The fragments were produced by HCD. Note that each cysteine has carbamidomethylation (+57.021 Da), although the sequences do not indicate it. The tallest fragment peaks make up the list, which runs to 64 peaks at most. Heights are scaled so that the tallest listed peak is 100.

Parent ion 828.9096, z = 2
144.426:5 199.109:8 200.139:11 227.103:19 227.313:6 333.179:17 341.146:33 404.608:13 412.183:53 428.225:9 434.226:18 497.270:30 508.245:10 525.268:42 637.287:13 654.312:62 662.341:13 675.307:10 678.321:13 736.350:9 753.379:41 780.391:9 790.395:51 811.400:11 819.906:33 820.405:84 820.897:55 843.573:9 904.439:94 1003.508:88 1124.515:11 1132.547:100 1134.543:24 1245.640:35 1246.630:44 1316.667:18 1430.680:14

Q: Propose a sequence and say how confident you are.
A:
1) PENALEVNGAEVTGEK, 0.99

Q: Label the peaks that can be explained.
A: 1132.547 [y11], 904.439 [y9], 1003.508 [y10], 654.312 [b6], 412.183 [b4], 790.395 [y8], 525.268 [b5], 753.379 [b7], 1245.640 [y12], 819.906 [p-H2O++], 341.146 [b3], 497.270 [a5], 227.103 [b2], 1316.667 [y13], 434.226 [y4], 333.179 [y3], 637.287 [b6-NH3], 662.341 [y6], 1124.515 [b11], 508.245 [b5-NH3], 780.391 [y15++], 736.350 [b7-NH3], 199.109 [a2]

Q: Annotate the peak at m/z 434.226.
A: The peak at m/z 434.226 belongs to y4, i.e. the last 4 residues (TGEK), charge 1+.

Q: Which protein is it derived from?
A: Rab proteins geranylgeranyltransferase component A 1 (CHM, P24386), residues 163 to 178.

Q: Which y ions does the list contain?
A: y3, y4, y6, y8, y9, y10, y11, y12, y13 and y15.